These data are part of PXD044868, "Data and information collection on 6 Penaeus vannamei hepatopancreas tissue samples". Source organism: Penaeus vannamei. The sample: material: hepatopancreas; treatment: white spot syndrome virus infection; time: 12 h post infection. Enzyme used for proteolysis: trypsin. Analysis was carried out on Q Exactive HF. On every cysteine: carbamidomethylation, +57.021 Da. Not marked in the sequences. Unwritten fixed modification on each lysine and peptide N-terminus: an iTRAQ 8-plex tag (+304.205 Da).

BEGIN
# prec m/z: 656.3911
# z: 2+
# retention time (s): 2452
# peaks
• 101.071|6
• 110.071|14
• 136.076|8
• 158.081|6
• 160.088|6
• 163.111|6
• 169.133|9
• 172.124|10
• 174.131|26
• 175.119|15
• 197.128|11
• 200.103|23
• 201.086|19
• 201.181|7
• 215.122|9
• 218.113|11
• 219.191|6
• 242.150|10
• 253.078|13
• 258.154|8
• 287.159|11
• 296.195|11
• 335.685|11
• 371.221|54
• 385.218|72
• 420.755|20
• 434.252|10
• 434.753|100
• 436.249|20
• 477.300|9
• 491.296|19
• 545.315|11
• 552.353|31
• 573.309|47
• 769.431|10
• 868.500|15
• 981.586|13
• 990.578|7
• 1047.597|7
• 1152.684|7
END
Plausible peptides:
1. MHPVVIIQA - firm, 99%
Formula: C53[13C]7H102N15[15N]O14S; Calculated mass: 1310.7687 Da; Mass error: -0.8 ppm; Bonds covered: 6 of 8; From protein: T-complex protein 1 subunit gamma (C7M84_004987, A0A3R7MH58); Location: 118-126; Neutral mass: 1310.768 Da; Cleavage: one end was not made by the enzyme
Labelled peaks: 101.071 immonium Q, 110.071 immonium H, 169.133 int PV-CO, 197.128 int PV, 200.103 y2-H2O, 201.086 y2-NH3, 218.113 y2, 242.150 int IQ, 296.195 int PVV, 385.218 b4²⁺, 434.753 b5²⁺, 436.249 b1, 491.296 b6²⁺, 545.315 a2, 573.309 b2, 769.431 b4, 868.500 b5, 981.586 b6